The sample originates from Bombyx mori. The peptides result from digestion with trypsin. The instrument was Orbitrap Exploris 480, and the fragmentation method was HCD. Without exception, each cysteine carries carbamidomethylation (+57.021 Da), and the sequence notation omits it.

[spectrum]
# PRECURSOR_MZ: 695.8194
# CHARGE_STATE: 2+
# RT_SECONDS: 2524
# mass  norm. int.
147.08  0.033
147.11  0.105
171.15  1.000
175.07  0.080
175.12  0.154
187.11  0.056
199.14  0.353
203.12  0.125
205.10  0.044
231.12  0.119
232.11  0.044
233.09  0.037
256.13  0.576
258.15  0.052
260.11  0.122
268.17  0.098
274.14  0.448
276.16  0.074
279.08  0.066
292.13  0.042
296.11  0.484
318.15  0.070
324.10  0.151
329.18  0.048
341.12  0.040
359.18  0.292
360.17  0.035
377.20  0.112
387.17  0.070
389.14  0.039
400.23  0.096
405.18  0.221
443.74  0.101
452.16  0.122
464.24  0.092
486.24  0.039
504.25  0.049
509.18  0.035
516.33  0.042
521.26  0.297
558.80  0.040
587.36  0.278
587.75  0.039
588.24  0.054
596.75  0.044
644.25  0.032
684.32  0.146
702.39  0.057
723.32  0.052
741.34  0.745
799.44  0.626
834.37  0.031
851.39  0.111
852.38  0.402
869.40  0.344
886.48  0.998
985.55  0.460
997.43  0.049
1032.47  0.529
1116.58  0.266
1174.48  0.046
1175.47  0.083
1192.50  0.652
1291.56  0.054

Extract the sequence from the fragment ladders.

Charge 2+ and m/z 695.8194 put the neutral mass of the precursor at 1389.624 Da.

Reading from the C-terminal end, the y series starts at water plus a proton (19.018):
y1 147.11: +128.09 = K
y2 276.16: +129.05 = E
y3 377.20: +101.04 = T
y4 464.24: +87.04 = S
y5 521.26: +57.02 = G
y6 684.32: +163.06 = Y
y7 741.34: +57.02 = G
y8 869.40: +128.06 = Q
y9 1032.47: +163.07 = Y
y10 1192.50: +160.03 = C(+57.02)
y11 1291.56: +99.06 = V
From the last y ion to the whole peptide (MH+): 99.07 = V

b-ion series, N-terminus onward, starting at 1.007 (a proton):
b2 199.14: +198.13 = a gap consistent with V + V
b3 359.18: +160.04 = C(+57.02)

Peptide: VVCYQGYGSTEK | calculated mass: 1389.623 Da.

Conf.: very strong
Annotated peaks: 147.11 -> y1, 171.15 -> a2, 199.14 -> b2, 232.11 -> internal VC-CO, 258.15 -> y2-H2O, 260.11 -> internal VC, 276.16 -> y2, 292.13 -> internal YQ, 296.11 -> internal CY-CO, 324.10 -> internal CY, 359.18 -> b3, 377.20 -> y3, 452.16 -> internal CYQ, 464.24 -> y4, 509.18 -> internal CYQG, 521.26 -> y5, 587.75 -> y10-H2O++, 588.24 -> y10-NH3++, 596.75 -> y10++, 684.32 -> y6, 741.34 -> y7, 851.39 -> y8-H2O, 852.38 -> b7-H2O, 869.40 -> y8, 1032.47 -> y9, 1174.48 -> y10-H2O, 1175.47 -> y10-NH3, 1192.50 -> y10, 1291.56 -> y11